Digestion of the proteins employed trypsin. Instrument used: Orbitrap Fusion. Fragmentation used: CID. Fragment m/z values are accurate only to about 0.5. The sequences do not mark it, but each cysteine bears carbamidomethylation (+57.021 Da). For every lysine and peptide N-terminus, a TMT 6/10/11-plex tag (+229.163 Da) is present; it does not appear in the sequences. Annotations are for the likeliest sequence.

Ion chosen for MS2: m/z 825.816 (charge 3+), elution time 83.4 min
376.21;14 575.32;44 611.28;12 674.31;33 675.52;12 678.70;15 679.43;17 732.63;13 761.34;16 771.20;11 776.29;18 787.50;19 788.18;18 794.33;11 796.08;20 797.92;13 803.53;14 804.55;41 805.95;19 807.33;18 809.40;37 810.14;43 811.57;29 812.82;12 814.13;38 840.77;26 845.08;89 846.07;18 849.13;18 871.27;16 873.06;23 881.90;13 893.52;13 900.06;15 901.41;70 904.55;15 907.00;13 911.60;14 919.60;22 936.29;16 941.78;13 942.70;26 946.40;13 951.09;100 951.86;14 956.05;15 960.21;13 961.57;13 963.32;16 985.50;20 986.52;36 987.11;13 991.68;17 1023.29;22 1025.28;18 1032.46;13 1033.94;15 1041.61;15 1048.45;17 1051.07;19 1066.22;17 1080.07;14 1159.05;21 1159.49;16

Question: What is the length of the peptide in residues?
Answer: Number of residues: 16.

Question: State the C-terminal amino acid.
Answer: K, lysine.

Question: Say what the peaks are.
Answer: 376.21 y1; 575.32 y3; 674.31 y4; 787.50 y5; 809.40 b10^2; 845.08 b11^2; 901.41 b12^2; 951.09 b13^2; 986.52 b14^2; 1066.22 y15^2

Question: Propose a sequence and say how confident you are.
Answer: DKGLPEEEFNALVAQK
Assignment confidence: 0.99